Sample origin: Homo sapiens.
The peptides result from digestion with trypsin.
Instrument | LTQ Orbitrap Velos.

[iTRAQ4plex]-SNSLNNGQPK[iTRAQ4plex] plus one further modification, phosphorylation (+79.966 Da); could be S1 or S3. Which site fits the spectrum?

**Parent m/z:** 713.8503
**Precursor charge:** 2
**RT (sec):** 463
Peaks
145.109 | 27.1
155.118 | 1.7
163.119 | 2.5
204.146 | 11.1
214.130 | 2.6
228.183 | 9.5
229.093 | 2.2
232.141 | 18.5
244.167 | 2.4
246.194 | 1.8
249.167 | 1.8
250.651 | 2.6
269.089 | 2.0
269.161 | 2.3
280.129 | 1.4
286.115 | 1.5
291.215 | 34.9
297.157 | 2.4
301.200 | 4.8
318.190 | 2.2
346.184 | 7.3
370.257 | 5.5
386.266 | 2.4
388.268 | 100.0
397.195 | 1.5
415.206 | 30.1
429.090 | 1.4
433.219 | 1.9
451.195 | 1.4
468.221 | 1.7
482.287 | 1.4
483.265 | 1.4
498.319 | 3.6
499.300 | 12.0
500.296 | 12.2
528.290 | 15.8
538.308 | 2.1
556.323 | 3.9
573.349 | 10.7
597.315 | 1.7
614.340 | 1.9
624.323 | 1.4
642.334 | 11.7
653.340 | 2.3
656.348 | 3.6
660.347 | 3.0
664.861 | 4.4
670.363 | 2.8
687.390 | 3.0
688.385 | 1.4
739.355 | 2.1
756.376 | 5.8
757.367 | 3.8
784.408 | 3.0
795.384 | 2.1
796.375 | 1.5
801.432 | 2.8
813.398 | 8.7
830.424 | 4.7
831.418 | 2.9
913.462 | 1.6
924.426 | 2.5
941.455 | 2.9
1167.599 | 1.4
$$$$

The location is S3: [iTRAQ4plex]-SNS[Phospho]LNNGQPK[iTRAQ4plex]. Evidence: b1 at 232.141 and b2 at 346.184. Fits S3. Does not fit S1.

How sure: 99%
What each peak is: 145.11 (cleaved tag), 204.15 (a1), 229.09 (int. NN), 232.14 (b1), 286.12 (int. NNG), 291.22 (y1), 318.19 (a2), 346.18 (b2), 370.26 (y2-18), 388.27 (y2), 415.21 (b3-98), 498.32 (y3-18), 499.30 (y3-17), 528.29 (b4-98), 556.32 (y4-17), 573.35 (y4), 642.33 (b5-98), 664.86 (prec-98(2+)), 670.36 (y5-17), 687.39 (y5), 756.38 (b6-98), 784.41 (y6-17), 801.43 (y6), 813.40 (b7-98), 941.46 (b8-98)